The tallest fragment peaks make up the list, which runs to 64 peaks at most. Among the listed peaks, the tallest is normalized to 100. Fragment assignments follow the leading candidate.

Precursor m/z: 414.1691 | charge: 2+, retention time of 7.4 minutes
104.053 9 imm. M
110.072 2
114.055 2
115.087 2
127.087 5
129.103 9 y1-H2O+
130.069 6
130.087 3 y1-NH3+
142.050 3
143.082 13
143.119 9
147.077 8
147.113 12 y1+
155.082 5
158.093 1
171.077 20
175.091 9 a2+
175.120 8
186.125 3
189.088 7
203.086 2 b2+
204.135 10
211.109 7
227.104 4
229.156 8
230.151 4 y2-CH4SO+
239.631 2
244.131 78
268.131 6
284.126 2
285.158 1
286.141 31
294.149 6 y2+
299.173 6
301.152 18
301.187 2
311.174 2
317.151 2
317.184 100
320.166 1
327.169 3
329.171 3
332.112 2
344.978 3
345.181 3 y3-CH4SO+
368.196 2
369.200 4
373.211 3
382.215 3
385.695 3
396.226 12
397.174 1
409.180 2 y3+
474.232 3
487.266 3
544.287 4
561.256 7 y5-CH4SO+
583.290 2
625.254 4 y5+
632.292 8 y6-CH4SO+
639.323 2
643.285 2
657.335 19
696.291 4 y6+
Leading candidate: MASEDM[Oxidation]K
Chance of being right: 0.80
Competing matches: none
Measured neutral mass: 826.324 Da

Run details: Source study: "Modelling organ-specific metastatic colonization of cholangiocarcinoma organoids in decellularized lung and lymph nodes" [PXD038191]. Source species: Homo sapiens. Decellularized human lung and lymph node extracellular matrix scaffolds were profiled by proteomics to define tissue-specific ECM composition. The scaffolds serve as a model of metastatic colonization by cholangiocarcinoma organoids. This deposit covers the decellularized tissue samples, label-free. Sample details: material: decellularized lung tissue. Proteolysis: trypsin. Fragmentation by HCD; spectra measured on Orbitrap Fusion Lumos.